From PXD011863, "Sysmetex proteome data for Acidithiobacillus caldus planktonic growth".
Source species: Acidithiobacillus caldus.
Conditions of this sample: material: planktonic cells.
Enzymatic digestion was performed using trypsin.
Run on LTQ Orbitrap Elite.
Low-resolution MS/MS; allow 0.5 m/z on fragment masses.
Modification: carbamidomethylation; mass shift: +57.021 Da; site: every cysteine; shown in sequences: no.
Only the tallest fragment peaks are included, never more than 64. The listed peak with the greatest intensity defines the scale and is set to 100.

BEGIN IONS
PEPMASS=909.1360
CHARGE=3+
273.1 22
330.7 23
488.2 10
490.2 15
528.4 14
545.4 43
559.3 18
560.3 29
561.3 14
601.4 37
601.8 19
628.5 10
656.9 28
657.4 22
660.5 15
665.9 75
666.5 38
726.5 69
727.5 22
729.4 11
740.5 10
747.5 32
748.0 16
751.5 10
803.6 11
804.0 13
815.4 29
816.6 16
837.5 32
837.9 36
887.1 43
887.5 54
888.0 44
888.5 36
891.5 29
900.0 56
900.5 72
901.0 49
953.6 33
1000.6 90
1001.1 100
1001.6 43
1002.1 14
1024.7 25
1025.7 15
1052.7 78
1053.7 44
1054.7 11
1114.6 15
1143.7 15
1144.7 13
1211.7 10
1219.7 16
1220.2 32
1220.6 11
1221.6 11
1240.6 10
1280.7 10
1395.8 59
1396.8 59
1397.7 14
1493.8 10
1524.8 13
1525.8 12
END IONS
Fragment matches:
330.7,y5^2
528.4,y4-17
545.4,y4
601.4,y11^2
656.9,y12-18^2
660.5,y5
665.9,y12^2
726.5,b6
727.5,b6 13C
815.4,y7-17
816.6,y7-17 13C
837.5,y15^2
887.1,y16^2
953.6,b8
1000.6,y18^2
1024.7,a9 or b19-18^2
1052.7,b9
1053.7,b9 13C
1219.7,b22^2
1280.7,b11
1395.8,b12
1396.8,b12 13C
1524.8,b13
1525.8,b13 13C
ID: VLIREDLNVPMDEAGQIGDDTRIR (fairly high, 90%)
Elemental formula: C114H193N35O40S | Matched intensity: 47% | Species: Acidithiobacillus caldus | Residues whose order the peaks leave open: V1-D6, L7-N8, P10-M11, A14-D19, T21-R22, I23-R24